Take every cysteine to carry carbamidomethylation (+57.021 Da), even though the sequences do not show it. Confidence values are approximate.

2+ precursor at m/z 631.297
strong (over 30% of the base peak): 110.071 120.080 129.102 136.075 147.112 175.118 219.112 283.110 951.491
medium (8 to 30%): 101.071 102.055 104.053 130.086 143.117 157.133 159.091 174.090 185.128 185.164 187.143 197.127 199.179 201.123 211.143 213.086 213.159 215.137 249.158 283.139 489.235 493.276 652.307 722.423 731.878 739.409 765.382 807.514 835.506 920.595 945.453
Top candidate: M[+15.9949]YPDVFAQFK (confidence 0.65)
Ions assigned: y(1) +K 147.112 | y(4) +AQF 493.276 | y(6) +VF 739.409 | y(8) +PD 951.491 | y(1)-H2O 129.102 | y(1)-NH3 130.086 | a(2) 283.110 | imm(Q) 101.071 | imm(M) 104.053 | imm(F) 120.080 | imm(Y) 136.075

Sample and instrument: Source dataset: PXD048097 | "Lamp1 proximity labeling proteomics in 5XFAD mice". Material from Mus musculus was analysed. The sample: treatment: proximity labeling with Lamp1 bait. Digestion protease: trypsin. The measurements used Q Exactive as the mass spectrometer and HCD for fragmentation.